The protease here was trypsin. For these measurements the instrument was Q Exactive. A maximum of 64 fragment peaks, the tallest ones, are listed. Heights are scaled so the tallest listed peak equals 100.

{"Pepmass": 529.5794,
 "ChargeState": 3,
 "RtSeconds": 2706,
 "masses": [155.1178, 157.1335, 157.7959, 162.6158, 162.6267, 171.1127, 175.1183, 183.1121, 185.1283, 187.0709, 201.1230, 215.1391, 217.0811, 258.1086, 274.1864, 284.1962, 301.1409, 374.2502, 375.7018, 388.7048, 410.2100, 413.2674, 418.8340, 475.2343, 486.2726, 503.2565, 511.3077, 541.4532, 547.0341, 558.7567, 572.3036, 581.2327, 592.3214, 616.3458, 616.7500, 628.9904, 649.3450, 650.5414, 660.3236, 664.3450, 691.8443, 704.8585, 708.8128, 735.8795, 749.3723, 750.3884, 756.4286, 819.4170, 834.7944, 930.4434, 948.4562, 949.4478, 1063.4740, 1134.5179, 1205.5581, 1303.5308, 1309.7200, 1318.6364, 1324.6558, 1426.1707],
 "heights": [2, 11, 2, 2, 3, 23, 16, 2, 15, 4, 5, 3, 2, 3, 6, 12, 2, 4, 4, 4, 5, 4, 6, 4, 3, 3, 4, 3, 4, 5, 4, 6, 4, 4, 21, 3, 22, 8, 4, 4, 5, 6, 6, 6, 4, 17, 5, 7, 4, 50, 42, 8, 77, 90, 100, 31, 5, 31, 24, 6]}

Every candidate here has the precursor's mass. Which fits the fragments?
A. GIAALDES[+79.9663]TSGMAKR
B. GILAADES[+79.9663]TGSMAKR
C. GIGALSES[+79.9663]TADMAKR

GILAADES[+79.9663]TGSMAKR, listed as B. Count of matched b and y ions: 8 for A, 12 for B and 4 for C.

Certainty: 0.99
Fragment ions: 157.1335 (LA-CO internal) | 171.1127 (b2) | 175.1183 (y1) | 185.1283 (LA internal) | 187.0709 (AD internal) | 258.1086 (AAD internal) | 284.1962 (b3) | 374.2502 (y3) | 375.7018 (y7++) | 410.2100 (y8-H3PO4++) | 581.2327 (y10++) | 592.3214 (y5) | 616.7500 (y11++) | 649.3450 (y6) | 708.8128 (y13++) | 750.3884 (y7) | 819.4170 (y8-H3PO4) | 948.4562 (y9-H3PO4) | 1063.4740 (y10-H3PO4) | 1134.5179 (y11-H3PO4) | 1205.5581 (y12-H3PO4) | 1303.5308 (y12) | 1318.6364 (y13-H3PO4)